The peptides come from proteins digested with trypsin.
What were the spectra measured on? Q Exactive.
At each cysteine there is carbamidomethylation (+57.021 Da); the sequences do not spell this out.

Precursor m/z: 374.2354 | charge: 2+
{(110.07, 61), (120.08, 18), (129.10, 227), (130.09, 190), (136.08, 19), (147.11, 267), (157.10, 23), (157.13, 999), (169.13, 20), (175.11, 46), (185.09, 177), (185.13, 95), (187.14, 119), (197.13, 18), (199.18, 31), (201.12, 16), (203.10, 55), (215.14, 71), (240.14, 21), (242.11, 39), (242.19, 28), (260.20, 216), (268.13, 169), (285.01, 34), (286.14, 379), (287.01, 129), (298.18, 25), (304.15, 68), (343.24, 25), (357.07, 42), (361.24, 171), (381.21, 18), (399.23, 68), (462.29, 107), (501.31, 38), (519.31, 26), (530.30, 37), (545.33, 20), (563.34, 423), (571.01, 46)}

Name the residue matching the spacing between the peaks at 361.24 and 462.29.
For a gap of 101.05, the match is threonine (T), with residue mass 101.05.

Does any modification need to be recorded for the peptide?
No.

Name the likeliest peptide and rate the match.
AITTTLK (confidence 0.99)

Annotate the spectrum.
[(129.10, "y1-H2O"), (130.09, "y1-NH3"), (147.11, "y1"), (157.13, "a2"), (175.11, "internal TT-CO"), (185.09, "internal TT-H2O"), (185.13, "b2"), (187.14, "internal IT-CO"), (197.13, "internal IT-H2O"), (203.10, "internal TT"), (215.14, "internal IT"), (242.19, "y2-H2O"), (260.20, "y2"), (286.14, "internal TTT-H2O"), (304.15, "internal TTT"), (343.24, "y3-H2O"), (361.24, "y3"), (462.29, "y4"), (545.33, "y5-H2O"), (563.34, "y5")]

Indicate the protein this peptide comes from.
HAMP domain protein (TPHV1_70002, A0A0B7GWS7, Treponema phagedenis), residues 570 to 576 (other genes whose proteins hold it: 4).

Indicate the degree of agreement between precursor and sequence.
Theoretical m/z 374.2342; mass error +3.3 ppm.

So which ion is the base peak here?
That peak, m/z 157.13, is a2: the first 2 residues (AI), charge 1+, minus CO.

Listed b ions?
b2.